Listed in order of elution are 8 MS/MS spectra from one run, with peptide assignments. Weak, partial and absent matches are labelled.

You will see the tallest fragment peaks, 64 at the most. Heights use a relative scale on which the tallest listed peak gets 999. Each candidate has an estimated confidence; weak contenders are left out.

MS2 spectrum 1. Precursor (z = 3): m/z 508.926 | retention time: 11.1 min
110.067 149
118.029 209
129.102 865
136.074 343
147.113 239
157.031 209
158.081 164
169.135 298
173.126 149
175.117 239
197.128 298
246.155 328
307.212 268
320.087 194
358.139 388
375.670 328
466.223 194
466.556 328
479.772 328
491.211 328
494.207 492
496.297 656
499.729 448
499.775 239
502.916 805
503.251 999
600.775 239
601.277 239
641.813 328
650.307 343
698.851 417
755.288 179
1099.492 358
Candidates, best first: no reliable match

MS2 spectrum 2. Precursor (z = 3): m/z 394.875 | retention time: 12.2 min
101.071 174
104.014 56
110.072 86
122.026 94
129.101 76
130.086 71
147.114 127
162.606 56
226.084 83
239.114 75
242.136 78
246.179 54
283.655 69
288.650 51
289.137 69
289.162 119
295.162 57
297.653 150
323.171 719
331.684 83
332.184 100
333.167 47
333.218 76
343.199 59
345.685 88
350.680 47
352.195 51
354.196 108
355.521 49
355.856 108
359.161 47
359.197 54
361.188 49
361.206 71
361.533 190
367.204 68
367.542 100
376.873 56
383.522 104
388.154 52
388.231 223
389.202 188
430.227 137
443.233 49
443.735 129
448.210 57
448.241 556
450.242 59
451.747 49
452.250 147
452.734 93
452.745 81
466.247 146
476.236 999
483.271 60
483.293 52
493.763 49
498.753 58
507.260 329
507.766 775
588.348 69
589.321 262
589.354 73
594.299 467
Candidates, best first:
* HTLNQIDS[Formyl]VK, 90%
Modified residues: formylation on S8; Elemental formula: C50H83N15O18; Bonds covered: 8 of 9
Fragment ions:
101.07 immonium Q
110.07 immonium H
129.10 y1-H2O
130.09 y1-NH3
147.11 y1
239.11 b2
246.18 y2
288.65 b5-H2O 2+
289.14 b5-NH3 2+
295.16 y5 2+
297.65 b5 2+
343.20 y3-H2O
345.69 b6-NH3 2+
350.68 y6-NH3 2+
352.20 b3
354.20 b6 2+
359.20 y6 2+
361.21 y3
389.20 precursor-NH3 3+
466.25 b4
476.24 y4
589.32 y5
594.30 b5

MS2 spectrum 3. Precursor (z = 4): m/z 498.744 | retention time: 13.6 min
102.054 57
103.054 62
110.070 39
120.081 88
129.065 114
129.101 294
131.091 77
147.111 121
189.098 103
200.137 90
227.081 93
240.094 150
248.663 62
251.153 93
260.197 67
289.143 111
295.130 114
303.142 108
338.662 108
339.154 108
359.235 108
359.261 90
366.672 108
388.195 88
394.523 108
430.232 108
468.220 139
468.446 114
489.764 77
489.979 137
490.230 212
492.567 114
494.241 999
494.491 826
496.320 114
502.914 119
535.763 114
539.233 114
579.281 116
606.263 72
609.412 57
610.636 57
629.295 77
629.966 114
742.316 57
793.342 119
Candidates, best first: not identified

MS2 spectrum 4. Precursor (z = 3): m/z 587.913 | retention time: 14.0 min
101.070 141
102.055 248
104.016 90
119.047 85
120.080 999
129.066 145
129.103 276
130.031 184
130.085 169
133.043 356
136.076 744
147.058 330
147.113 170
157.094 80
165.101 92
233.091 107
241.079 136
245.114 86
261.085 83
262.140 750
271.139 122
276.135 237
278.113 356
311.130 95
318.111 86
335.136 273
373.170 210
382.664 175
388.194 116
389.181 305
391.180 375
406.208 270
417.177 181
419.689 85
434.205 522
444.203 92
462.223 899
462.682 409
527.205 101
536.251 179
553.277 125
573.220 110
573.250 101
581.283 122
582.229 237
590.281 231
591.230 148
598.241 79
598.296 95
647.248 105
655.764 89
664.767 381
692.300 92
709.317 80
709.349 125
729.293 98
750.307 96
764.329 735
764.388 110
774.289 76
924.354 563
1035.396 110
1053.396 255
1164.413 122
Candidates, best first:
* YNGVFQEC[Carbamidomethyl]C[Propionamide]QAEDK, 90%
Modified residues: carbamidomethylation on C8 and propionamide on C9; Elemental formula: C73H108N20O27S2; Bonds covered: 12 of 13
Fragment ions:
101.07 immonium Q
102.06 immonium E
120.08 immonium F
129.10 y1-H2O
130.09 y1-NH3
133.04 immonium C(cam)
136.08 immonium Y
147.11 y1
245.11 y2-NH3
261.09 b2-NH3
262.14 y2
271.14 internal NGV
276.14 internal FQ
278.11 b2
318.11 b3-NH3
335.14 b3
373.17 y3-H2O
382.66 y6 2+
391.18 y3
406.21 a4
417.18 b4-NH3
434.21 b4
444.20 y4-H2O
462.22 y4
462.68 y7 2+
527.21 y8 2+
553.28 a5
573.25 y5-NH3
581.28 b5
582.23 precursor-NH3 3+
590.28 y5
591.23 y9 2+
655.76 y10-H2O 2+
664.77 y10 2+
692.30 b6-NH3
709.32 b6
764.33 y6
924.35 y7
1035.40 y8-H2O
1053.40 y8
1164.41 y9-NH3

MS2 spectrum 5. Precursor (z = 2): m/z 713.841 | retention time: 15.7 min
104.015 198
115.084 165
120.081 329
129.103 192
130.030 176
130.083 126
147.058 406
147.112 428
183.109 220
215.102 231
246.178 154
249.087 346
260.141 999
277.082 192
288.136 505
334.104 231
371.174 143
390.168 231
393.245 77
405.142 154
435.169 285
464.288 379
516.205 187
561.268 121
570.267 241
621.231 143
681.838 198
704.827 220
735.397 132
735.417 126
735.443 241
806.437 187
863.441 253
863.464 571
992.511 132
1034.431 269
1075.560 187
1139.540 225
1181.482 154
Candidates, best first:
* C[Propionamide]LM[Oxidation]EGAGDVAFVK, 75%
Fragment ions:
120.08 immonium F
130.08 y1-NH3
147.06 a1
147.11 y1
215.10 internal DV
246.18 y2
249.09 internal M[Oxidation]E-CO
260.14 a2
277.08 internal M[Oxidation]E
288.14 b2
334.10 internal M[Oxidation]EG
371.17 b3-CH4SO
390.17 internal LM[Oxidation]E
393.25 y3
405.14 internal M[Oxidation]EGA
435.17 b3
464.29 y4
561.27 y11-H2O 2+
570.27 y11 2+
621.23 b5
681.84 precursor-CH4SO 2+
704.83 precursor-H2O 2+
735.40 y7
806.44 y8
863.46 y9
992.51 y10
1034.43 b10
1139.54 y11
1181.48 b11

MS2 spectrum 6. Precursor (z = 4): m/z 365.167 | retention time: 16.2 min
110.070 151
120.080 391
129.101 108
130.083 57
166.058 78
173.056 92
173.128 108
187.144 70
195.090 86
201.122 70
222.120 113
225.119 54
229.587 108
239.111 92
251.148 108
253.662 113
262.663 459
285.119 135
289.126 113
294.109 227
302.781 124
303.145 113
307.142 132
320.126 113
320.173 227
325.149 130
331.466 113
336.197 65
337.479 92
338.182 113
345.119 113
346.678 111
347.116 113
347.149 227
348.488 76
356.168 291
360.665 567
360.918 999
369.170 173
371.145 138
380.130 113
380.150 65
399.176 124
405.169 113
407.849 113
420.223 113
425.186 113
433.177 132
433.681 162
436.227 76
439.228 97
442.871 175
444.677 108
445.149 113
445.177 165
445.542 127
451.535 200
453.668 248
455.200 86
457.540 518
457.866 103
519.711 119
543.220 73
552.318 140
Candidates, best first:
* SLHTLFGDELC[Carbamidomethyl]K plus a calcium ion in place of two protons (+37.947 Da), site not determined, 90%
Fragment ions:
110.07 immonium H
120.08 immonium F
129.10 y1-H2O
173.13 a2
201.12 b2
294.11 y4 2+
307.14 y2
320.17 b3-H2O
338.18 b3
360.67 precursor-H2O 4+
380.13 y6 2+
420.22 y3
436.23 b8 2+
439.23 b4
445.15 y7-NH3 2+
453.67 y7 2+
457.54 y11 3+
519.71 b9 2+
552.32 b5

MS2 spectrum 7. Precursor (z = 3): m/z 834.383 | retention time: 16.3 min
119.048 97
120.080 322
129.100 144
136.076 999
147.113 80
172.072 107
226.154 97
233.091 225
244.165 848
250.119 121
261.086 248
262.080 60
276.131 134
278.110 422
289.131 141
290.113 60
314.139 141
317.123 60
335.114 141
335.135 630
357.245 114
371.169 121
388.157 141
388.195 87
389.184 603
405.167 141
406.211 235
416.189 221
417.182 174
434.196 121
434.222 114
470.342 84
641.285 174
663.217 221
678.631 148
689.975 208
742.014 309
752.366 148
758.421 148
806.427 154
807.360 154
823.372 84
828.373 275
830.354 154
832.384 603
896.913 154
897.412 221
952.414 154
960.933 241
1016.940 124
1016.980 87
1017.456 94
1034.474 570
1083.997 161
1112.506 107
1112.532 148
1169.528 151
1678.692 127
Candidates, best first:
* YNGVFQEC[Carbamidomethyl]C[Carbamidomethyl]QAE[Methyl]DKGAC[Carbamidomethyl]LLPK, 35%
* YNGVFQEC[Carbamidomethyl]C[Carbamidomethyl]QAED[Methyl]KGAC[Carbamidomethyl]LLPK, 30%
* YNGVFQEC[Carbamidomethyl]C[Carbamidomethyl]QAEDK[Methyl]GAC[Carbamidomethyl]LLPK, 20%
The site of the modification is ambiguous.
Fragment ions for the leading candidate:
120.08 immonium F
136.08 immonium Y
147.11 y1
172.07 internal NG
226.15 y2-H2O
244.17 y2
250.12 a2
261.09 b2-NH3
278.11 b2
317.12 b3-H2O
335.14 b3
357.25 y3
406.21 a4
416.19 b4-H2O
417.18 b4-NH3
434.20 b4
470.34 y4
742.01 y19 3+
752.37 y13 2+
758.42 y7
823.37 y14-H2O 2+
828.37 precursor-H2O 3+
832.38 y14 2+
896.91 y15 2+
897.41 y15 2+ 13C
952.41 y16-NH3 2+
960.93 y16 2+
1034.47 y17 2+
1084.00 y18 2+
1112.51 y19 2+
1169.53 y20 2+

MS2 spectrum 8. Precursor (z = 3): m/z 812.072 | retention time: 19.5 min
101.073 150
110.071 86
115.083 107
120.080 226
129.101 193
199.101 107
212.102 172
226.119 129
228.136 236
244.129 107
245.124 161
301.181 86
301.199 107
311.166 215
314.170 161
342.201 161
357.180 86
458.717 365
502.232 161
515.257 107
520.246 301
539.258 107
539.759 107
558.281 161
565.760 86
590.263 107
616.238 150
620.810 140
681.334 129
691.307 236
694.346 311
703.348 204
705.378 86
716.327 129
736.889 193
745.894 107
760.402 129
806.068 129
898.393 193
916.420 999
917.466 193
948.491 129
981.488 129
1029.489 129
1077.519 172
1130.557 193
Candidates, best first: no confident match

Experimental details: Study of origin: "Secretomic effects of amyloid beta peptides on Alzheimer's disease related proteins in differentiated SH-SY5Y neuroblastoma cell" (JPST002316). In terms of species, the sample is from Homo sapiens. Experimental condition: strain: SH-SY5Y; material: culture medium (secretome); differentiation: retinoic acid and BDNF; treatment: none; medium: DMEM with 10% FBS; method: nanoLC ZenoTOF 7600 DDA. Proteolytic enzyme: trypsin. Fragmentation was carried out by HCD.